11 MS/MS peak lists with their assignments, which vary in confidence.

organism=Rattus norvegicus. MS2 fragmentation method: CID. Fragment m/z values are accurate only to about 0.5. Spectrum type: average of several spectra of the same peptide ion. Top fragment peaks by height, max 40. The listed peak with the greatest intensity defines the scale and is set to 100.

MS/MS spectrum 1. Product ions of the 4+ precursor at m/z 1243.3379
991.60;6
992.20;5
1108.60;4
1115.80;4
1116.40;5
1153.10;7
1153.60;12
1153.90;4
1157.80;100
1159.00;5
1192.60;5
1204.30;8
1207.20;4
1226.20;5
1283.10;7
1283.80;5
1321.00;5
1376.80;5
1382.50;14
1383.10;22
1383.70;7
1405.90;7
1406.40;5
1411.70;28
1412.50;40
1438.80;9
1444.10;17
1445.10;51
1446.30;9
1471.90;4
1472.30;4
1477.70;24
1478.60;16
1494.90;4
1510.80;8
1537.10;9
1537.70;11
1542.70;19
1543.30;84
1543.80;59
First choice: ASGEPVVVSGQITGLTEGEHGFHVHQYGDNTQGC[Carbamidomethyl]TTAGPHFNPHSKK
Chance of being right: 90%
Peak annotations: 1382.50 (y38^3+), 1411.70 (y39^3+), 1477.70 (y41^3+)

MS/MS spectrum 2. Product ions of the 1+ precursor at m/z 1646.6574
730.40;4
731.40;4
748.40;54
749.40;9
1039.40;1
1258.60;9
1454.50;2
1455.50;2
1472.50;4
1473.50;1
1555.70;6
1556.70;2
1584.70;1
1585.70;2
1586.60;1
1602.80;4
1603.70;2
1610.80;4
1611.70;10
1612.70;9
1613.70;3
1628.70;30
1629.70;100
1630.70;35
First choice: C[Carbamidomethyl]VEMYTDGTWNDR
Chance of being right: 90%
Peak annotations: 748.40 (y6), 1258.60 (y10), 1472.50 (b12), 1454.50 (b12-H2O), 1628.70 (prec-H2O), 1629.70 (prec-NH3), 749.40 (y6 iso1), 1473.50 (b12 iso1)

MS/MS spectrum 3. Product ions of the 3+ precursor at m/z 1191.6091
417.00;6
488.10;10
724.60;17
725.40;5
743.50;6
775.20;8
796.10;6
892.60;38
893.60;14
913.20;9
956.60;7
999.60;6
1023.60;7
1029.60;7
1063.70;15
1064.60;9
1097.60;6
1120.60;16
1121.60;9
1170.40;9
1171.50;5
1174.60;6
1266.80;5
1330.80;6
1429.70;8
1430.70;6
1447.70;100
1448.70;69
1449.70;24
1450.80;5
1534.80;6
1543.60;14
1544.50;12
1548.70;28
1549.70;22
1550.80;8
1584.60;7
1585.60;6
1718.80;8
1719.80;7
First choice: C[Pyro-carbamidomethyl]C[Carbamidomethyl]LAPASAVKFPEAVQAAGLTPETPAEILALEHK
Chance of being right: 90%
Peak annotations: 1023.60 (y9), 1120.60 (y10), 1447.70 (y13), 724.60 (y13^2+), 1548.70 (y14), 775.20 (y14^2+), 1718.80 (y16), 1330.80 (y25^2+), 1543.60 (y30^2+), 417.00 (b3), 488.10 (b4), 913.20 (b9), 743.50 (b14^2+), 1584.60 (b15), 892.60 (b17^2+), 956.60 (b19^2+), 1063.70 (b21^2+), 1429.70 (y13-H2O), 1170.40 (b11-H2O), 1121.60 (y10 iso1), 1448.70 (y13 iso1), 1549.70 (y14 iso1), 1585.60 (b15 iso1), 1719.80 (y16 iso1)

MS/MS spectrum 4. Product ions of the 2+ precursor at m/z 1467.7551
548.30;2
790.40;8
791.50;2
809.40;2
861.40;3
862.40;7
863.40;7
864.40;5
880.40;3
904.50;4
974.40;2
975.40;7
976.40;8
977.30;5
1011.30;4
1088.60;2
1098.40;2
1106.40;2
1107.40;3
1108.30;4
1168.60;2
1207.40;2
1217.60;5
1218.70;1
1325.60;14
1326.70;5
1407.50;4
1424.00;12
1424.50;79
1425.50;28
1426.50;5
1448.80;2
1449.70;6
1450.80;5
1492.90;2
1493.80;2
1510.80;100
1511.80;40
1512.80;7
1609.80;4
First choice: E[Glu->pyro-Glu]AIETIVAAMSNLVPPVELANPENQFR
Chance of being right: 90%
Peak annotations: 790.40 (y6), 904.50 (y7), 975.40 (y8), 1088.60 (y9), 1217.60 (y10), 1510.80 (y13), 1609.80 (y14), 809.40 (b8), 880.40 (b9), 1325.60 (b13), 862.40 (b9-H2O), 863.40 (b9-NH3), 1218.70 (y10 iso1), 1326.70 (b13 iso1), 1511.80 (y13 iso1)

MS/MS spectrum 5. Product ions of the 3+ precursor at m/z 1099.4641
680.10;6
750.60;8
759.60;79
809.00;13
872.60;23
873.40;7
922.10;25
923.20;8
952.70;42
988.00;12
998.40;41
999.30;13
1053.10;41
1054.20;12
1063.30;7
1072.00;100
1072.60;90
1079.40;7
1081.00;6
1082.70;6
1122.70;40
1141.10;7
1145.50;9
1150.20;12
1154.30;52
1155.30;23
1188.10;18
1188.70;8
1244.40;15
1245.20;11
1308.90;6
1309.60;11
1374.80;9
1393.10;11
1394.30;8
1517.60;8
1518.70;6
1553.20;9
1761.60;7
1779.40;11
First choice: C[Pyro-carbamidomethyl]EYLMELMTPAAC[Carbamidomethyl]PEPPPEVPTDGDHDEL
Chance of being right: 90%
Peak annotations: 998.40 (y9), 1517.60 (y14), 759.60 (y14^2+), 872.60 (y16^2+), 952.70 (y17^2+), 988.00 (y18^2+), 1072.00 (y20^2+), 1122.70 (y21^2+), 1188.10 (y22^2+), 1244.40 (y23^2+), 1308.90 (y24^2+), 1374.80 (y25^2+), 680.10 (b5), 809.00 (b6), 922.10 (b7), 1053.10 (b8), 1154.30 (b9), 1553.20 (b13), 1779.40 (b15), 1150.20 (b20^2+), 1079.40 (y10-H2O), 1761.60 (b15-H2O), 923.20 (b7 iso1), 999.30 (y9 iso1), 1054.20 (b8 iso1), 1155.30 (b9 iso1), 1518.70 (y14 iso1)

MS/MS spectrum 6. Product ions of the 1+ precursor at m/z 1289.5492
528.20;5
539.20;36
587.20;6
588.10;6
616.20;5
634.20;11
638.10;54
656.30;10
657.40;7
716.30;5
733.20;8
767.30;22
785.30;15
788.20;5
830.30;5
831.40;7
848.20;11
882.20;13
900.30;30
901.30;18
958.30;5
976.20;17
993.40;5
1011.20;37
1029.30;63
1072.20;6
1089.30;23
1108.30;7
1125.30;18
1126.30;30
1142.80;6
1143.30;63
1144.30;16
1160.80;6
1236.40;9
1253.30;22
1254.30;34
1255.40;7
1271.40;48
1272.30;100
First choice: EALQDVEDENQ
Chance of being right: 99%
Peak annotations: 634.20 (y5), 733.20 (y6), 848.20 (y7), 976.20 (y8), 1089.30 (y9), 656.30 (b6), 785.30 (b7), 900.30 (b8), 1029.30 (b9), 1143.30 (b10), 539.20 (b5-H2O), 638.10 (b6-H2O), 767.30 (b7-H2O), 882.20 (b8-H2O), 1011.20 (b9-H2O), 1125.30 (b10-H2O), 1271.40 (prec-H2O), 901.30 (b8 iso1), 1144.30 (b10 iso1)

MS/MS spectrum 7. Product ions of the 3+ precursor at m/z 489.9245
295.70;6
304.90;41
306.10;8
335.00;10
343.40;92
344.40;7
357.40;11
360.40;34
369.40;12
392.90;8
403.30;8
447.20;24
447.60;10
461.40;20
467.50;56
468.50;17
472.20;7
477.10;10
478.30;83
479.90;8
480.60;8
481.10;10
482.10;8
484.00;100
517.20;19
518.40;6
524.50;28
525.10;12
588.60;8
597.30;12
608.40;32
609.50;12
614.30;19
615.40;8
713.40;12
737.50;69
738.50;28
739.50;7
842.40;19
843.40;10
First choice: EYKNPVEFTGKR
Chance of being right: 99%
Peak annotations: 360.40 (y3), 461.40 (y4), 608.40 (y5), 304.90 (y5^2+), 737.50 (y6), 369.40 (y6^2+), 467.50 (y8^2+), 524.50 (y9^2+), 588.60 (y10^2+), 392.90 (y10^3+), 447.20 (y11^3+), 403.30 (b3-H2O), 614.30 (b5-H2O), 357.40 (b6-H2O^2+), 484.00 (prec-H2O^3+), 609.50 (y5 iso1), 738.50 (y6 iso1)

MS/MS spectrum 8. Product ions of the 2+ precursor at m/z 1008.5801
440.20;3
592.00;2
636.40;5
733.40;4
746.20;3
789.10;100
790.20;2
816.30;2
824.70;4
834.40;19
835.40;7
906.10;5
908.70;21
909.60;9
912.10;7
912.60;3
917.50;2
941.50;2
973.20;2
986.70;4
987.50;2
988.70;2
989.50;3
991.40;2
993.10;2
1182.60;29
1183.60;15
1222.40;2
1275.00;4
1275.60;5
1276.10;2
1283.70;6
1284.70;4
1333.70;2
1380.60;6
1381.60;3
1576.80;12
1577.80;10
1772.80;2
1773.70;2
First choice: AEPAAPPVTPPAPALPPVVPK
Chance of being right: 99%
Peak annotations: 636.40 (y6), 917.50 (y9), 1182.60 (y12), 1283.70 (y13), 1576.80 (y16), 789.10 (y16^2+), 824.70 (y17^2+), 908.70 (y19^2+), 440.20 (b5), 733.40 (b8), 834.40 (b9), 1380.60 (b15), 1772.80 (b19), 816.30 (b9-H2O), 835.40 (b9 iso1), 1183.60 (y12 iso1), 1284.70 (y13 iso1), 1381.60 (b15 iso1), 1577.80 (y16 iso1), 1773.70 (b19 iso1)

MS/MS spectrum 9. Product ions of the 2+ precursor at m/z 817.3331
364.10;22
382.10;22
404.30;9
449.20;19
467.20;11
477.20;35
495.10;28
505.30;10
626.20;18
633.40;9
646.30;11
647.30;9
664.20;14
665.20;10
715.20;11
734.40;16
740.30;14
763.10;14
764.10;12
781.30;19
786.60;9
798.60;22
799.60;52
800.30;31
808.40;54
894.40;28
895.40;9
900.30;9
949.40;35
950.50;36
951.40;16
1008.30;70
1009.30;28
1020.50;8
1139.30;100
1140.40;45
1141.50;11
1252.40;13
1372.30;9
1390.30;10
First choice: C[Pyro-carbamidomethyl]HTIMNC[Carbamidomethyl]TQTC[Carbamidomethyl]PK
Chance of being right: 99%
Peak annotations: 404.30 (y3), 505.30 (y4), 633.40 (y5), 734.40 (y6), 894.40 (y7), 1008.30 (y8), 1139.30 (y9), 1252.40 (y10), 382.10 (b3), 495.10 (b4), 626.20 (b5), 740.30 (b6), 900.30 (b7), 1390.30 (b11), 364.10 (b3-H2O), 477.20 (b4-H2O), 467.20 (a4), 808.40 (prec-H2O^2+), 895.40 (y7 iso1), 1009.30 (y8 iso1), 1140.40 (y9 iso1)

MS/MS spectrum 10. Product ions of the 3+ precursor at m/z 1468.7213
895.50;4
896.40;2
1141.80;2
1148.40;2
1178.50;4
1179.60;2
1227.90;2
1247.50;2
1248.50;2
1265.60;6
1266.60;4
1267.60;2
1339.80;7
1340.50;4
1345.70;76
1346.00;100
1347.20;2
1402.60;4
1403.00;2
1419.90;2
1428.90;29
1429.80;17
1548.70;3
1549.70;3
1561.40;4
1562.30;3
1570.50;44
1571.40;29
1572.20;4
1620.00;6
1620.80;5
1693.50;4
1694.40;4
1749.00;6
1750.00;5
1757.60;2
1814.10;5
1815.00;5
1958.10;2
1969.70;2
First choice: EAGLPPNVIQFVPADGPTFGDTVTSSEHLC[Carbamidomethyl]GINFTGSVPTFK
Chance of being right: 60%
Peak annotations: 1141.80 (y21^2+), 1227.90 (y23^2+), 1428.90 (y27^2+), 1570.50 (y30^2+), 1620.00 (y31^2+), 1693.50 (y32^2+), 1757.60 (y33^2+), 1814.10 (y34^2+), 1265.60 (b12), 1548.70 (b15), 1345.70 (y38^3+ or b13-NH3), 1266.60 (b12 iso1), 1549.70 (b15 iso1)

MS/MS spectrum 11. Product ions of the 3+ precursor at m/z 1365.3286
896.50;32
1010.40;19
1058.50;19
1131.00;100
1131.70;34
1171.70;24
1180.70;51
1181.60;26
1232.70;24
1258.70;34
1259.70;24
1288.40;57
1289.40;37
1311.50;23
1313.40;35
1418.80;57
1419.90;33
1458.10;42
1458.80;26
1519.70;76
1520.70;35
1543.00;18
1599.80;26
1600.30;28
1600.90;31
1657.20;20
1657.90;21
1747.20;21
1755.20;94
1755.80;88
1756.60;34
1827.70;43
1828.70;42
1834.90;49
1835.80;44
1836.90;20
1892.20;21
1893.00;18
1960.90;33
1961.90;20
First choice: C[Pyro-carbamidomethyl]KEGKPVYISLPHFLHASPDVSEPIEGLNPNEDEHR
Chance of being right: 90%
Peak annotations: 896.50 (y7), 1010.40 (y8), 1180.70 (y10), 1519.70 (y13), 1834.90 (y16), 1171.70 (y21^2+), 1418.80 (y25^2+), 1657.20 (y29^2+), 1755.20 (y31^2+), 1058.50 (b9), 1258.70 (b11), 1131.00 (b20^2+), 1288.40 (b23^2+), 1458.10 (b26^2+), 1543.00 (b28^2+), 1600.30 (b29^2+), 1827.70 (b33^2+), 1892.20 (b34^2+), 1960.90 (b35^2+ or b17), 1181.60 (y10 iso1), 1259.70 (b11 iso1), 1520.70 (y13 iso1), 1835.80 (y16 iso1)